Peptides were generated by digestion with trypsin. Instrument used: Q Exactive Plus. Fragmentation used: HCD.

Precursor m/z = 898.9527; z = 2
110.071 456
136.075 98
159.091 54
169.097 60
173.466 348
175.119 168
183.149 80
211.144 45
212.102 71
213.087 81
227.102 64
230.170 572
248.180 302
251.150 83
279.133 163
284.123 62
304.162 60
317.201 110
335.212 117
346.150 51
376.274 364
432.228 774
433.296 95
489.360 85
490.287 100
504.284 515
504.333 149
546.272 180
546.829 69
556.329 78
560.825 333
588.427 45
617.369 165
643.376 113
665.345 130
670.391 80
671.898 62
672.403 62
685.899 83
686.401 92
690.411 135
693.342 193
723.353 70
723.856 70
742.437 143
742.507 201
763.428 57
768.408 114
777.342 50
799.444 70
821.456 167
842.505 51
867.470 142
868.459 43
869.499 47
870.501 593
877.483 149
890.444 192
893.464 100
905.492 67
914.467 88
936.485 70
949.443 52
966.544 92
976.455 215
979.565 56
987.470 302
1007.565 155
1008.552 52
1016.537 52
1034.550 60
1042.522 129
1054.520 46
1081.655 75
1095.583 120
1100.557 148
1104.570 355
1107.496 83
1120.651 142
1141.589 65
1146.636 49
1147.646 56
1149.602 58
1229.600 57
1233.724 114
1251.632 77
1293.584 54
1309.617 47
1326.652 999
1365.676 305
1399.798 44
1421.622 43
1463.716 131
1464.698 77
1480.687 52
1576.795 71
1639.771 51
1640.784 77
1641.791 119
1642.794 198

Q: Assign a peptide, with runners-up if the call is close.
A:
- [TMT6plex]-SN[Deamidated]NFPADMWQK[TMT6plex] (very strong)

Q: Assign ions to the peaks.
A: y1 +K[TMT6plex] at 376.27; y2 +Q at 504.33; y3 +W at 690.41; y4 +M at 821.46; y5 +D at 936.49; y7 +PA at 1104.57; y8 +F at 1251.63; y9 +N at 1365.68; b1 +[TMT6plex]-S at 317.20; b2 +N[Deamidated] at 432.23; b3 +N at 546.27; b4 +F at 693.34; b7 +PAD at 976.46; b8 +M at 1107.50; b9 +W at 1293.58; b10 +Q at 1421.62; y3-18 at 672.40; a4 at 665.35; parent-17^2 at 890.44; internal PAD at 284.12; immonium W at 159.09; intact tag at 230.17

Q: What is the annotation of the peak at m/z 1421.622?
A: The m/z 1421.622 peak is b10, meaning the first 10 residues (SNNFPADMWQ), charge 1+.

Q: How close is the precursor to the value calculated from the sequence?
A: With a calculated m/z of 898.9557, the error comes to -3.4 ppm.

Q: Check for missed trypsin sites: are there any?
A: None were missed.

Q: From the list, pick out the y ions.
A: y1, y2, y3, y4, y5, y7, y8 and y9.